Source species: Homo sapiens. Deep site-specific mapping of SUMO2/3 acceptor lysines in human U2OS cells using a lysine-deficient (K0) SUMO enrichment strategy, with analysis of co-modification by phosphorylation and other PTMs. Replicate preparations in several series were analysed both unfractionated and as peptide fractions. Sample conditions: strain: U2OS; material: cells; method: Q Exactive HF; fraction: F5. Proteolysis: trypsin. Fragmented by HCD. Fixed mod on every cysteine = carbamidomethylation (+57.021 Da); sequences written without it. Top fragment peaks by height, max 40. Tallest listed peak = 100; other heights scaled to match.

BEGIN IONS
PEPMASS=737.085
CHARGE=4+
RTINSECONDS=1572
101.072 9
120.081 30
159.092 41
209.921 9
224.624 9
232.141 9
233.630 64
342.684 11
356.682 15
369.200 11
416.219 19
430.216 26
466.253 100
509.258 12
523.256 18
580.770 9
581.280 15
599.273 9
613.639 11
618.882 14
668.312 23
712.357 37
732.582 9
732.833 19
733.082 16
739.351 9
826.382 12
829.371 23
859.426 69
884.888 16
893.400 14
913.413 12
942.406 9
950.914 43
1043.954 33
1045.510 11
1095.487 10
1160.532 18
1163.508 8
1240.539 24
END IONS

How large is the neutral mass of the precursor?
Subtract 1.00728 from the m/z and multiply the result by 4: 2944.311 Da.

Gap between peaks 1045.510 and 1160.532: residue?
Difference 115.022, in line with aspartate (D) (residue mass 115.027).

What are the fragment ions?
y2 232.141, y3 369.200, y4 466.253, y4(2+) 233.630, y5 581.280, y6 668.312, y7 739.351, y8 826.382, y9 913.413, y11 1163.508, y15(2+) 829.371, y16(2+) 893.400, y17(2+) 950.914, y18(2+) 1043.954, b6 599.273, b7 712.357, b7(2+) 356.682, b8 859.426, b8(2+) 430.216, b9 1045.510, b9(2+) 523.256, b10 1160.532, b10(2+) 580.770, b22(2+) 1240.539, y16-NH3(2+) 884.888, y17-NH3(2+) 942.406, b19-NH3(2+) 1095.487, a2 101.072, prec-H2O(4+) 732.582, prec-NH3(4+) 732.833, immonium F 120.081, immonium W 159.092, prec-NH3(4+) iso1 733.082

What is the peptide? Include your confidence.
GAGRPCLFWDQTQQHSYSSASDPHGR
P(correct): 99%
Other possibilities: n/a

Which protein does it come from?
Kremen protein 2 (KREMEN2, Q8NCW0), residues 55 to 80.

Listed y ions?
y2, y3, y4, y5, y6, y7, y8, y9, y11, y15, y16, y17 and y18.

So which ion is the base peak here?
Assignment for m/z 466.253: y4, i.e. the last 4 residues (PHGR), charge 1+.

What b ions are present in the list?
b6, b7, b8, b9, b10 and b22.